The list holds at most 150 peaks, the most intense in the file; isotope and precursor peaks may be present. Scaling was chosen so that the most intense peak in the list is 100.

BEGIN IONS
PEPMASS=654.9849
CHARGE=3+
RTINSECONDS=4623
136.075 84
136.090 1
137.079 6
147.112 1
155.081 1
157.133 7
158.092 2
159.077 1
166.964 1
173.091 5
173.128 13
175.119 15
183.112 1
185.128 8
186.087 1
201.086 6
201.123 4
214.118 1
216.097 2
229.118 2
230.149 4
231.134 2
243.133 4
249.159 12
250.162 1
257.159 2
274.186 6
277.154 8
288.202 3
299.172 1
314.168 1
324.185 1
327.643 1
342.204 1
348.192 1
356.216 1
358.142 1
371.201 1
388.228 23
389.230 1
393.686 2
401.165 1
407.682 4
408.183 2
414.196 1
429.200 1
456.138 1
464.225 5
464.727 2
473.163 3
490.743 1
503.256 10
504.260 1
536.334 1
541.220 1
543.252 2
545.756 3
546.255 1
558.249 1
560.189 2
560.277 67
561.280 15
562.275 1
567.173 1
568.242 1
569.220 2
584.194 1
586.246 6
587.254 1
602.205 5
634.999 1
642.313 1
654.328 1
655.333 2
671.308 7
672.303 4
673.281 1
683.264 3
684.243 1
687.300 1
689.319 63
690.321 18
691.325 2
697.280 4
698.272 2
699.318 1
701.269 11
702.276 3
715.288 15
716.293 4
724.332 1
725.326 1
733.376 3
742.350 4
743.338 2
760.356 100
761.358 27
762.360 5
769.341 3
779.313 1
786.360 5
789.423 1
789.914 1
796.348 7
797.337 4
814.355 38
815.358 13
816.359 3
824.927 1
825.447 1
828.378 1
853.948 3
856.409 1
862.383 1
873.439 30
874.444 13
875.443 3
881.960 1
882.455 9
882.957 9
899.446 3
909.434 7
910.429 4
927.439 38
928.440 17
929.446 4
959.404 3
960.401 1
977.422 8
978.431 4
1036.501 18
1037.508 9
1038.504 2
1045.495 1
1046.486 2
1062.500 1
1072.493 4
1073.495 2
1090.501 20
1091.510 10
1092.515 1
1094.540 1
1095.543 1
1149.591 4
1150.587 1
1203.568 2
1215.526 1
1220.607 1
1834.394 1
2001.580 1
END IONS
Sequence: IN[+0.9840]GDGQEVLYLAEGDNVR [0.98]
PTMs: deamidation on N2
Monoisotopic mass: 1961.9330 Da
Matched intensity: 82%
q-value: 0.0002
Order not shown by the fragments: I1-N2, G3-D4, G5-Q6
Peak assignments:
136.075 → immonium Y
137.079 → immonium Y isotope
157.133 → int. LA-CO
158.092 → y1-NH3+
173.091 → int. AE-CO
175.119 → y1+
185.128 → int. LA
186.087 → int. GQ
201.086 → int. AE
201.123 → a2+
214.118 → int. NV
229.118 → b2+
249.159 → int. LY-CO
250.162 → int. LY-CO isotope
257.159 → y2-NH3+
274.186 → y2+
277.154 → int. LY
314.168 → int. LAE
348.192 → int. YLA
371.201 → y3-NH3+
388.228 → y3+
389.230 → y3+ isotope
401.165 → b4+
414.196 → int. GQEV
503.256 → y4+
504.260 → y4+ isotope
543.252 → y5-NH3+
558.249 → a6+
560.277 → y5+
561.280 → y5+ isotope
569.220 → b6-NH3+
586.246 → b6+
587.254 → b6+ isotope
671.308 → y6-H2O+
689.319 → y6+
690.321 → y6+ isotope
691.325 → y6+ 2nd isotope
697.280 → b7-H2O+
715.288 → b7+
716.293 → b7+ isotope
742.350 → y7-H2O+
760.356 → y7+
761.358 → y7+ isotope
762.360 → y7+ 2nd isotope
786.360 → a8+
796.348 → b8-H2O+
814.355 → b8+
815.358 → b8+ isotope
816.359 → b8+ 2nd isotope
856.409 → y8-NH3+
873.439 → y8+
874.444 → y8+ isotope
875.443 → y8+ 2nd isotope
899.446 → a9+
909.434 → b9-H2O+
910.429 → b9-H2O+ isotope
927.439 → b9+
928.440 → b9+ isotope
929.446 → b9+ 2nd isotope
1036.501 → y9+
1037.508 → y9+ isotope
1038.504 → y9+ 2nd isotope
1062.500 → a10+
1072.493 → b10-H2O+
1073.495 → b10-H2O+ isotope
1090.501 → b10+
1091.510 → b10+ isotope
1092.515 → b10+ 2nd isotope
1149.591 → y10+
1150.587 → y10+ isotope

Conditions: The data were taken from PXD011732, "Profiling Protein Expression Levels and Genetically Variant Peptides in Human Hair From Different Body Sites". Origin (species): Homo sapiens. Proteolysis was carried out with trypsin. Note that the data were acquired on Q Exactive with HCD fragmentation.